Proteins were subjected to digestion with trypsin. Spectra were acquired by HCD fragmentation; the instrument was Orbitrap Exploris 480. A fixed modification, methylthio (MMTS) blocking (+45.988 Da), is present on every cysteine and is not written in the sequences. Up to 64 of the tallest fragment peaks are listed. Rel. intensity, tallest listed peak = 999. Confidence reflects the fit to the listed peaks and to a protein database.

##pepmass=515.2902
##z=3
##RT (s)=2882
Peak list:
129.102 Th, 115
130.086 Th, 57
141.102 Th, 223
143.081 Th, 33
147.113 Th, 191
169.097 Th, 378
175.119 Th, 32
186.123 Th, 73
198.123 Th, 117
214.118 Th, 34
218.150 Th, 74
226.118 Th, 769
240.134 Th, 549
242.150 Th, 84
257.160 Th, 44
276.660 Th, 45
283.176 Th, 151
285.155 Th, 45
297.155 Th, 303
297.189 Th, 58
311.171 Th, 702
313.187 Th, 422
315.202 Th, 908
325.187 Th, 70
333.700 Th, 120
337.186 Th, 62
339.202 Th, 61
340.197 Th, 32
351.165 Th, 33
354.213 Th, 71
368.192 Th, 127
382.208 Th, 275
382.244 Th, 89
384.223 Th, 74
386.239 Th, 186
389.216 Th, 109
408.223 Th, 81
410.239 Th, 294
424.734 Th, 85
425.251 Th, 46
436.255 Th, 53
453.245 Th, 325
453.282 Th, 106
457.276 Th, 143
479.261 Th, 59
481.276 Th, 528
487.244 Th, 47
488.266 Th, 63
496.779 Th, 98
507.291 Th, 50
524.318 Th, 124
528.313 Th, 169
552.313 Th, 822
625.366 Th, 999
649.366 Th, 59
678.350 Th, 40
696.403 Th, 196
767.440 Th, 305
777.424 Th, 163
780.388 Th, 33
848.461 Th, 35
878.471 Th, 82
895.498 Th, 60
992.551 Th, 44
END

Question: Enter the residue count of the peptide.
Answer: A total of 18 residues.

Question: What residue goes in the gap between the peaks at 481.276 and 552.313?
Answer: Here the gap is 71.037, a match for alanine (A) with its residue mass of 71.037.

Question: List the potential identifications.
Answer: PAAAVAAPQAAPAAAPAK (high, 99%)

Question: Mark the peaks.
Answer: y7+ = 625.366 | y3+ = 315.202 | b7+ = 552.313 | PQ internal = 226.118 | b4+ = 311.171 | b3+ = 240.134 | b6+ = 481.276 | y7++ = 313.187 | b2+ = 169.097 | y9+ = 767.440 | APQ internal = 297.155 | b5+ = 410.239 | a2+ = 141.102 | y8+ = 696.403 | y1+ = 147.113 | y4+ = 386.239 | y6+ = 528.313 | b9+ = 777.424 | a4+ = 283.176 | y5+ = 457.276 | AAPQ internal = 368.192 | a7+ = 524.318 | PQ-CO internal = 198.123 | y1-H2O+ = 129.102 | a6+ = 453.282 | y11++ = 496.779 | a5+ = 382.244 | AAV internal = 242.150 | y10-NH3+ = 878.471 | PAAAP internal = 408.223 | y2+ = 218.150 | y9++ = 384.223 | y11-NH3++ = 488.266 | VAAP internal = 339.202 | y10+ = 895.498 | b8+ = 649.366 | PAAAPA internal = 479.261 | y3-H2O+ = 297.189 | y1-NH3+ = 130.086 | y11+ = 992.551 | b10+ = 848.461 | AAA internal = 214.118 | AA internal = 143.081

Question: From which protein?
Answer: Dihydrolipoamide acetyltransferase component of pyruvate dehydrogenase complex (AXG93_2190s1000, A0A176WGC8), residues 262 to 279 (other genes whose proteins hold it: 1).

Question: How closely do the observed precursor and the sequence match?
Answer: That is an error of -2.0 ppm, since the calculated m/z is 515.2912.